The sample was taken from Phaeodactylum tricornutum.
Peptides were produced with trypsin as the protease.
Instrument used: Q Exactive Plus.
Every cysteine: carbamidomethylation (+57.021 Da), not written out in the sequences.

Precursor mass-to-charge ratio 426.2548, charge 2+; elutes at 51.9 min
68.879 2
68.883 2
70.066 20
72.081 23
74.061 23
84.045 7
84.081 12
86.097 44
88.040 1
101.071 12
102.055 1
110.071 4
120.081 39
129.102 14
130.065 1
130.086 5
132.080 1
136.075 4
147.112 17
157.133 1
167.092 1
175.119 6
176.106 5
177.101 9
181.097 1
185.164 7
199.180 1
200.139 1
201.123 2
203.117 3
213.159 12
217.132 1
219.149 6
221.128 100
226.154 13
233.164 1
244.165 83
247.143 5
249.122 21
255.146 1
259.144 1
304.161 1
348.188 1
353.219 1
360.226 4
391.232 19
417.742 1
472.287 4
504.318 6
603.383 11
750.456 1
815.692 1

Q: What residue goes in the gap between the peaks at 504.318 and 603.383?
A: The gap comes to 99.065. The residue that fits is valine (V), residue mass 99.068.

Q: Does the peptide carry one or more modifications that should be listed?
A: None.

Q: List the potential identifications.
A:
1. TFVLFPK | 0.99

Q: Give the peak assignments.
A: [(70.066, "P immonium"), (72.081, "V immonium"), (74.061, "a1"), (84.081, "K-NH3 immonium"), (86.097, "L/I immonium"), (120.081, "F immonium"), (129.102, "y1-H2O"), (130.086, "y1-NH3"), (147.112, "y1"), (185.164, "VL-CO internal"), (213.159, "VL internal"), (219.149, "FV-CO internal"), (221.128, "a2"), (226.154, "y2-H2O"), (244.165, "y2"), (247.143, "FV internal"), (249.122, "b2"), (348.188, "b3"), (360.226, "FVL internal"), (391.232, "y3"), (417.742, "prec-NH3 2+"), (504.318, "y4"), (603.383, "y5"), (750.456, "y6")]

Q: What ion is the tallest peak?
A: The annotation at m/z 221.128 is a2, which stands for the first 2 residues (TF), charge 1+, minus CO.

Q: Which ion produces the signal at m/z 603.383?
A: For m/z 603.383, the assignment is y5: the last 5 residues (VLFPK), charge 1+.

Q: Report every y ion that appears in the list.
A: y1, y2, y3, y4, y5 and y6.

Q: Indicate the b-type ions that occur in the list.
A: b2 and b3.